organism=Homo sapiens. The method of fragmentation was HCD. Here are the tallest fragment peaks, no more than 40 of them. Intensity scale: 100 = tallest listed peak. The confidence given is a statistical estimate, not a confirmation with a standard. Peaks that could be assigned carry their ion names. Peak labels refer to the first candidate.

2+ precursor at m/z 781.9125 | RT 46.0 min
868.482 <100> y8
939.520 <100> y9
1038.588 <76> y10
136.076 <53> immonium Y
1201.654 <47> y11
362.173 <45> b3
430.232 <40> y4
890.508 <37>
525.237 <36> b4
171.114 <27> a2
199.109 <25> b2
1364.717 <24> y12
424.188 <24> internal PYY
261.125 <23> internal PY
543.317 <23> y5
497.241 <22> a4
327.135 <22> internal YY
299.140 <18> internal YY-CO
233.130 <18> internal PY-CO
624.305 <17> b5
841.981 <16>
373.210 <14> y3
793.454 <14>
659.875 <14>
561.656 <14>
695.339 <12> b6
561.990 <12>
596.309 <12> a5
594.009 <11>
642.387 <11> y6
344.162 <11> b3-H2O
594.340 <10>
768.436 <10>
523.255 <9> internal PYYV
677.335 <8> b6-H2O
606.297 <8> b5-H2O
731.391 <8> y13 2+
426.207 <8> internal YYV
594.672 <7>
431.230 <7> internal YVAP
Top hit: TPYYVAPEVLGPEK
Confidence: 0.99
Mods: none; Elemental formula: C74H111N15O22; Share of listed intensity explained: 85%; Measured neutral mass: 1561.810 Da